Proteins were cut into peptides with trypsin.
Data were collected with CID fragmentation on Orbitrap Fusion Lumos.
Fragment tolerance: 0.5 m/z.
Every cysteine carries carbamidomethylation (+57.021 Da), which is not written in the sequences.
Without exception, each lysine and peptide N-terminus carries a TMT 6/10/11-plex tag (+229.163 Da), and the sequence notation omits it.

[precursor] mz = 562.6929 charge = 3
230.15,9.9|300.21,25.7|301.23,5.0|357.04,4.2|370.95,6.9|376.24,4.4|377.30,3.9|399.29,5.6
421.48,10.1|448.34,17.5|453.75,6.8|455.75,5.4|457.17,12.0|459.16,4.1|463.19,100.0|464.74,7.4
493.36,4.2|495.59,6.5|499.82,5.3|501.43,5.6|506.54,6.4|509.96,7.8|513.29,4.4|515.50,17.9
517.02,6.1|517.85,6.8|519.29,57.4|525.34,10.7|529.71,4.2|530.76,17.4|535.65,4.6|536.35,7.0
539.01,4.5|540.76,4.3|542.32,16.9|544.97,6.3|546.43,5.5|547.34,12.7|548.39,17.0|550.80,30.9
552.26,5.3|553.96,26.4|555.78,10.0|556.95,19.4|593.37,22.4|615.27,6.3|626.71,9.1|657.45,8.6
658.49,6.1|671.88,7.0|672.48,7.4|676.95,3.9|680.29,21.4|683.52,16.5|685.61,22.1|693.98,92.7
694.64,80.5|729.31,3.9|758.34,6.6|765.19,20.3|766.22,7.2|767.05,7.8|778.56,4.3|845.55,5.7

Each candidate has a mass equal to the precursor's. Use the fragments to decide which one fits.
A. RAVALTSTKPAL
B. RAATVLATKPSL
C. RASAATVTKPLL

Answer A: RAVALTSTKPAL. b and y ion matches: 12 for A, 6 for B and 4 for C.

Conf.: 95%
Peak annotations: y3 300.21 | b6^2+ 421.48 | b2 457.17 | b9^3+ 463.19 | b8^2+ 515.50 | b11^3+ 519.29 | y8^2+ 530.76 | y4 657.45 | b9^2+ 693.98 | y6 845.55